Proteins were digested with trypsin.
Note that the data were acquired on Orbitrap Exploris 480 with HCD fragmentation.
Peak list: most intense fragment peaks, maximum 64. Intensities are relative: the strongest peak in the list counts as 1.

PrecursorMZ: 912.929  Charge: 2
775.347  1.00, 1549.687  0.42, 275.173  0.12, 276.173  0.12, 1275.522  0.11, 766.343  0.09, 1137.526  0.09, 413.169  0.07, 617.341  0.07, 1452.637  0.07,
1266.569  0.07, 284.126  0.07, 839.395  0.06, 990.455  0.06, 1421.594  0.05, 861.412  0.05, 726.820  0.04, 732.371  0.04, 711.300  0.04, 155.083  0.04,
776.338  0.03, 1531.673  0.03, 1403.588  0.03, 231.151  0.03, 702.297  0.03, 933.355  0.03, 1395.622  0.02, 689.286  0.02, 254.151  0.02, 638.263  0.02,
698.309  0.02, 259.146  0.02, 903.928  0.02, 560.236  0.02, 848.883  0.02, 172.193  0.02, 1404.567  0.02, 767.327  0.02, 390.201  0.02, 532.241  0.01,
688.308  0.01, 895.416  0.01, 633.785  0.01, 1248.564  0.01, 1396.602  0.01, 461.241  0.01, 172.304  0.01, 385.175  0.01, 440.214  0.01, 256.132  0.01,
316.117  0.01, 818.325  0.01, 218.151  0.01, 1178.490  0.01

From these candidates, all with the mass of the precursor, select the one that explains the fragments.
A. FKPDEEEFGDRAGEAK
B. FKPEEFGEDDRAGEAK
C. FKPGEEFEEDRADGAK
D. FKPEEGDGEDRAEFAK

It's C: FKPGEEFEEDRADGAK. Looking at matched b and y ions, we get 7 for A, 9 for B, 19 for C and 8 for D.

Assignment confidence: 99%
Ion assignments: internal PG = 155.083, y(2) = 218.151, b(2)-NH3 = 259.146, y(3) = 275.173, b(2) = 276.173, internal PGE = 284.126, internal GEE = 316.117, y(4) = 390.201, internal PGEE = 413.169, y(5) = 461.241, internal PGEEF = 560.236, y(6) = 617.341, y(11)^2 = 633.785, internal PGEEFE = 689.286, y(12)^2 = 698.309, y(13)^2 = 726.820, y(7) = 732.371, y(14)-H2O^2 = 766.343, b(13)-NH3^2 = 767.327, y(14)^2 = 775.347, y(15)^2 = 839.395, y(8) = 861.412, precursor-H2O^2 = 903.928, y(9) = 990.455, y(10) = 1137.526, y(11)-H2O = 1248.564, y(11) = 1266.569, y(12) = 1395.622, y(13) = 1452.637, y(14)-H2O = 1531.673, y(14) = 1549.687